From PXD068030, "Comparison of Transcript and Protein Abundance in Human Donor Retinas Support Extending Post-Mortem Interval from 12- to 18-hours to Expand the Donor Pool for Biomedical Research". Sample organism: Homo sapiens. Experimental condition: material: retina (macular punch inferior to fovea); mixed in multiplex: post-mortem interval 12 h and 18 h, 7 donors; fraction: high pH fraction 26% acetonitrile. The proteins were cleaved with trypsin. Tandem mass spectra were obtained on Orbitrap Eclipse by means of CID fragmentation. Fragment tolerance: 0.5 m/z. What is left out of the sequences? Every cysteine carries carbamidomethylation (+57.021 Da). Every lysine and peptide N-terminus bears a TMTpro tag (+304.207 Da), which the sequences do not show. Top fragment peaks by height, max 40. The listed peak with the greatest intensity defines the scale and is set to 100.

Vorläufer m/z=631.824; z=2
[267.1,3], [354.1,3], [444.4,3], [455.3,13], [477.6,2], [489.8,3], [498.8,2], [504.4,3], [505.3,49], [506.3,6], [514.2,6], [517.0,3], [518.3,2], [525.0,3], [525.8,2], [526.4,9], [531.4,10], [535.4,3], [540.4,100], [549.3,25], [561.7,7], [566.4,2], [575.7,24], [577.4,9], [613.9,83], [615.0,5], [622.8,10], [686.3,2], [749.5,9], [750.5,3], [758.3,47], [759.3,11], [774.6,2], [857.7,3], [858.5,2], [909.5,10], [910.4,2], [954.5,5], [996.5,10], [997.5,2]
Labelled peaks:
y2	267.1
y3	354.1
b2	505.3
b2+i	506.3
y4	514.2
prec-H2O^2	622.8
b4	749.5
b4+i	750.5
y6	758.3
y6+i	759.3
b5	909.5
b5+i	910.4
b6	996.5
b6+i	997.5
Best hit: TVPFCSTF
Certainty: 99%
Formula: C52[13C]7H88N10[15N]2O16S
Share of listed intensity explained: 34%
Bond coverage: 4 of 7
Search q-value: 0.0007
Protein match: Transketolase (TKT, P29401)